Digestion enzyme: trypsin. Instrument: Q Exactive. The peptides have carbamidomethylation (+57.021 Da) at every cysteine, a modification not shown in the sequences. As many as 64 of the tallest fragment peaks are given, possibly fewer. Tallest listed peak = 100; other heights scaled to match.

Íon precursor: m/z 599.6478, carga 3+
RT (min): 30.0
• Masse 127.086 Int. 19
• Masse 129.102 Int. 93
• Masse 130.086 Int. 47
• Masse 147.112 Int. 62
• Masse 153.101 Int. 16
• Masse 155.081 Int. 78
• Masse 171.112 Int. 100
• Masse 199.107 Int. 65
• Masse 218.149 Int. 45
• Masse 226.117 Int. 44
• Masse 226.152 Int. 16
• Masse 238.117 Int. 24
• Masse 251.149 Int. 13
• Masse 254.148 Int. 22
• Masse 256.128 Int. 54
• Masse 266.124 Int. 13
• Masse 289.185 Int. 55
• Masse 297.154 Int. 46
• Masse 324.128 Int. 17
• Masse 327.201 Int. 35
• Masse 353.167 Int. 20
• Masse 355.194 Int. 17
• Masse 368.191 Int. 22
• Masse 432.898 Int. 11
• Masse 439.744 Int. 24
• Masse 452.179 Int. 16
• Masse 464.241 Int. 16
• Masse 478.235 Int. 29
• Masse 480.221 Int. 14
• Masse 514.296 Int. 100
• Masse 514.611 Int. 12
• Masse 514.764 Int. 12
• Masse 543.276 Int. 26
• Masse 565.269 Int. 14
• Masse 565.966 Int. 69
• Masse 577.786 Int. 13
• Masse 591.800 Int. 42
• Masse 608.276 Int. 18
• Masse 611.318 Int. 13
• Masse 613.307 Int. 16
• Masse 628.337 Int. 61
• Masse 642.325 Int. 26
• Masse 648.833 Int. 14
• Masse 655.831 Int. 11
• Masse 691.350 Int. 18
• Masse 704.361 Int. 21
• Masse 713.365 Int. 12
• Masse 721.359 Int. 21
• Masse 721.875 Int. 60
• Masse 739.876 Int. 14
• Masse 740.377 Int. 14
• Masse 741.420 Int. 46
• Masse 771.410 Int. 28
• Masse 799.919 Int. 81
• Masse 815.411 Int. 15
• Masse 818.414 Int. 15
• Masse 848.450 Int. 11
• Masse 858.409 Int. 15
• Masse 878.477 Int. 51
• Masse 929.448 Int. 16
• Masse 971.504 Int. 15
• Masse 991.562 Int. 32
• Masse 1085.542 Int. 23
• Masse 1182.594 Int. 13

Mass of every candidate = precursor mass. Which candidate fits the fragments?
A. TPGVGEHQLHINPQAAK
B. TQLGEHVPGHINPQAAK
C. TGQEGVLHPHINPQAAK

TPGVGEHQLHINPQAAK, listed as A. Count the b and y ions that match: 17 for A, 10 for B and 10 for C.

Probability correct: 0.99
Fragment matches:
  127.086 int. PG-CO
  129.102 y1-H2O
  130.086 y1-NH3
  147.112 y1
  155.081 int. PG
  171.112 a2
  199.107 b2
  218.149 y2
  226.117 int. PQ
  238.117 b3-H2O
  251.149 int. LH
  254.148 int. PGV
  256.128 b3
  266.124 int. HQ
  289.185 y3
  297.154 int. PQA
  324.128 int. GEH
  327.201 a4
  355.194 b4
  368.191 int. PQAA
  439.744 y8 2+
  514.296 y5
  514.611 y14 3+
  565.966 y16 3+
  628.337 y6
  642.325 b12 2+
  713.365 y13-NH3 2+
  721.875 y13 2+
  741.420 y7
  771.410 y14 2+
  799.919 y15 2+
  848.450 y16 2+
  878.477 y8
  991.562 y9